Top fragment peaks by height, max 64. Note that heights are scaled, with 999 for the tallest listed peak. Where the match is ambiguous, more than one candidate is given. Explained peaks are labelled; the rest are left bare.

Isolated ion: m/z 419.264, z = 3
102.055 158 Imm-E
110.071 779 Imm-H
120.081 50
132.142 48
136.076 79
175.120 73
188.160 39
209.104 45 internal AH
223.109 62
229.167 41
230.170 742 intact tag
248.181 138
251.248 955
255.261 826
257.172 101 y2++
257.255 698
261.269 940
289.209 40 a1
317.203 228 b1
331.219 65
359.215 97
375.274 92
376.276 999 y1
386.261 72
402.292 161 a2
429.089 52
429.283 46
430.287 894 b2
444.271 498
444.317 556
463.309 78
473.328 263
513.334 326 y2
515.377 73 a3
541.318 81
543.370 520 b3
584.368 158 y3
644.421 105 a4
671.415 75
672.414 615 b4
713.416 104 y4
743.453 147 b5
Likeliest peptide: (tmt)-SLIEAHK(tmt), probability 95%
Modified residues: a TMT 6/10/11-plex tag on the N-terminus and a TMT 6/10/11-plex tag on K7 | Share of listed intensity explained: 51% | Bonds covered: 6 of 6 | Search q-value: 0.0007

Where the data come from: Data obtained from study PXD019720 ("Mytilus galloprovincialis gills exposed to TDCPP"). organism=Mytilus galloprovincialis. The digest was prepared with trypsin. These spectra were measured on LTQ Orbitrap Elite.